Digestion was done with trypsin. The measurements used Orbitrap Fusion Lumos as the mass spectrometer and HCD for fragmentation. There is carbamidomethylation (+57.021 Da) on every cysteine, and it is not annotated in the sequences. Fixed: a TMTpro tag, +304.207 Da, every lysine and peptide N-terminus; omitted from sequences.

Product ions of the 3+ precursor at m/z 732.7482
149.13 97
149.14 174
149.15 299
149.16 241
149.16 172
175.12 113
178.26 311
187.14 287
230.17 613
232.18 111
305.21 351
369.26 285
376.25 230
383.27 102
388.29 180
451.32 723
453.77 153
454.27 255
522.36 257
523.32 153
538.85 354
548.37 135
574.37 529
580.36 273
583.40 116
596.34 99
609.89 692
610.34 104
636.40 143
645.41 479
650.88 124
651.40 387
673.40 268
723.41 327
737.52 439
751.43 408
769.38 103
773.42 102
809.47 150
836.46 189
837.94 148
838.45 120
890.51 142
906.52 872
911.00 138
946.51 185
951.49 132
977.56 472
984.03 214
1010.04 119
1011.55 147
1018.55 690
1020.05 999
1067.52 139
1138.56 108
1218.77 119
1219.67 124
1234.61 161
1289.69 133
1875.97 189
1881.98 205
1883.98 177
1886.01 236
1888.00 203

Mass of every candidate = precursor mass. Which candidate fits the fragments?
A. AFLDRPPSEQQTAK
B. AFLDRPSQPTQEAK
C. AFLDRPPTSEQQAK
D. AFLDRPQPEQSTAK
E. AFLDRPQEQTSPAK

Option: B; peptide: AFLDRPSQPTQEAK. Match counts for b and y ions: 11 for A, 16 for B, 11 for C, 11 for D and 11 for E.

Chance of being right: 99%
Explained peaks:
305.21 → intact tag
376.25 → b1
451.32 → y1
454.27 → b5++
522.36 → y2
523.32 → b2
610.34 → b8++
636.40 → b3
651.40 → y3
723.41 → y10++
751.43 → b4
773.42 → b11++
837.94 → b12++
890.51 → b5-NH3
911.00 → y13++
977.56 → y6
1219.67 → b8
1289.69 → y9